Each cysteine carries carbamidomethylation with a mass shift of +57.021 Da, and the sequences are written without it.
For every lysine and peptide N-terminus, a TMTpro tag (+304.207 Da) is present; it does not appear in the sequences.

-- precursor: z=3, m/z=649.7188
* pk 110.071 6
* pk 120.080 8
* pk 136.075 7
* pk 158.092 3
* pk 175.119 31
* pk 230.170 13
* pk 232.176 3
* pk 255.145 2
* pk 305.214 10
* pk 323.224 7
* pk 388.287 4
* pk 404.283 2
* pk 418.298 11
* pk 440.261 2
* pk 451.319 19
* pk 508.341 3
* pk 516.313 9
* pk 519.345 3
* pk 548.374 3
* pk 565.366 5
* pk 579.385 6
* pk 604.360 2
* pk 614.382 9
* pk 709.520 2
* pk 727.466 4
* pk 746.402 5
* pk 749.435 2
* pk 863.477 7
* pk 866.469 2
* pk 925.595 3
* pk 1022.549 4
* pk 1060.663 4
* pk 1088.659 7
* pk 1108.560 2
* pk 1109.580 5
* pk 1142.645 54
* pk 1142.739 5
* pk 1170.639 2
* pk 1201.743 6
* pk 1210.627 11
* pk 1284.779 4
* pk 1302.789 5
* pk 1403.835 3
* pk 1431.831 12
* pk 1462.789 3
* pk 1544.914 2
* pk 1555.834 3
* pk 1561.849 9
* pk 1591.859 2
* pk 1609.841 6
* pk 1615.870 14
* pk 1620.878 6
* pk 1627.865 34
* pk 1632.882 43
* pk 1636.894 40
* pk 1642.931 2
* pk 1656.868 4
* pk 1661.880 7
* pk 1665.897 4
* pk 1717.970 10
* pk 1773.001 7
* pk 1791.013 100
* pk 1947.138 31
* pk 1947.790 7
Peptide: KTSYLTELIDR (confidence 99%)
Modifications: only the fixed ones
Formula: C75[13C]14H149N17[15N]4O26
Calculated monoisotopic mass: 1946.1334 Da
Intensity explained: 25%
Backbone bonds with an ion: 9 of 10
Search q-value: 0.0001
Order not shown by the fragments: I9-D10
Interpreted peaks:
| m/z | ion |
|---|---|
| 136.075 | imm. Y |
| 158.092 | y1-NH3 |
| 175.119 | y1 |
| 305.214 | cleaved tag |
| 516.313 | y4 |
| 709.520 | a1 |
| 746.402 | y6 |
| 925.595 | b3 |
| 1022.549 | y8 |
| 1060.663 | a4 |
| 1088.659 | b4 |
| 1109.580 | y9 |
| 1201.743 | b5 |
| 1210.627 | y10 |
| 1284.779 | b6-H2O |
| 1302.789 | b6 |
| 1403.835 | a7 |
| 1431.831 | b7 |
| 1544.914 | b8 |
| 1947.138 | parent |

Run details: Organism: Mus musculus. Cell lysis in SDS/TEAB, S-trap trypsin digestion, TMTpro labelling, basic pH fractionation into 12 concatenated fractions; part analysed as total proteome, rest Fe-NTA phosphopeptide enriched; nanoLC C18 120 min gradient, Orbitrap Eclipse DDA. Digestion enzyme: trypsin.